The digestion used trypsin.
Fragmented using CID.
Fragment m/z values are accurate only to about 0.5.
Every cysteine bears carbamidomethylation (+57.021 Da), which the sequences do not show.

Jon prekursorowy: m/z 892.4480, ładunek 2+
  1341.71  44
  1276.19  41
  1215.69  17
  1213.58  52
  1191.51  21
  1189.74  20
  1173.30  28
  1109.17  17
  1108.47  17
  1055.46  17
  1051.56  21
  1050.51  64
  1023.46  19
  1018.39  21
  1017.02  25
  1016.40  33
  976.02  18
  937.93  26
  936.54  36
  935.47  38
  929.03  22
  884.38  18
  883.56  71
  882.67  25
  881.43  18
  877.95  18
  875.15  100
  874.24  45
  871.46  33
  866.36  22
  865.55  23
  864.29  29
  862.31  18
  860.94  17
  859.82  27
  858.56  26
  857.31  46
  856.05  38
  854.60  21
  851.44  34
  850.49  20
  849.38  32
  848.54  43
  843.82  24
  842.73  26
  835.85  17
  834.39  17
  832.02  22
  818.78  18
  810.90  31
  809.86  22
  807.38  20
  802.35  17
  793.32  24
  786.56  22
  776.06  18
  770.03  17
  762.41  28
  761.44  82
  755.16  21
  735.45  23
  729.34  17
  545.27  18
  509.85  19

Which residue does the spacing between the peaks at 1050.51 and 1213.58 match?
It works out to 163.07, which fits tyrosine (Y) (residue mass 163.06).

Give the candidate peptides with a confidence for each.
ATAAQQYDSSPFLSGLK
P(correct): 99%

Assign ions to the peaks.
ion	m/z
y7	761.44
y8	848.54
y9	935.47
y10	1050.51
y11	1213.58
y12	1341.71
y13++	735.45
b10	1023.46
precursor-H2O++	883.56
y7 M+1	762.41
y10 M+1	1051.56

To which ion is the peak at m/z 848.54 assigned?
m/z 848.54 represents y8, namely the last 8 residues (SPFLSGLK), charge 1+.

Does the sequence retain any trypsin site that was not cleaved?
Missed cleavages: none.